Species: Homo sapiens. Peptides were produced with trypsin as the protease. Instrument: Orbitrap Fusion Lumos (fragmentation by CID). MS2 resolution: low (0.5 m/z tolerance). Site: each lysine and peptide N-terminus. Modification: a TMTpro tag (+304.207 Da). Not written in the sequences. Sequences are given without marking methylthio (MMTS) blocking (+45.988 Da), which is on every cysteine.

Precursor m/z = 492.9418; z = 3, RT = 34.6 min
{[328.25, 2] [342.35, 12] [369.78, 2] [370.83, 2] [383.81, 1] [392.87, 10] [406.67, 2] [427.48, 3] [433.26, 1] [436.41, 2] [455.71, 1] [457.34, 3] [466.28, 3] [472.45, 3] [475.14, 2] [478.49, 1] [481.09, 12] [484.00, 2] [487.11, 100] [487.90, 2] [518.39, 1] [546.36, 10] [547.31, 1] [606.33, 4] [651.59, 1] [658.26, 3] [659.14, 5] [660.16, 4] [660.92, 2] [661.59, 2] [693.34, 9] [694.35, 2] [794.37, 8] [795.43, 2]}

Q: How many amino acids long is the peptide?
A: Residue count: 12.

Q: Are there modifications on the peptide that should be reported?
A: No modification to report.

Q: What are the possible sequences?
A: AGIHTSGSLSSR, 0.99

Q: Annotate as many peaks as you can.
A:
precursor-H2O 3+ 487.11
b_4 2+ 342.35
b_3 546.36
b_5 2+ 392.87
y_7 693.34
y_8 794.37
y_6 606.33
y_9 2+ 466.28
y_8 iso1 795.43
b_6 2+ 436.41
y_7 iso1 694.35
b_3 iso1 547.31

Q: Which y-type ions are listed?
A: y6, y7, y8 and y9.

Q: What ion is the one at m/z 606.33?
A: The ion observed at m/z 606.33 is y_6. It represents the last 6 residues (GSLSSR), charge 1+.

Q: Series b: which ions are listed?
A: b3, b4, b5 and b6.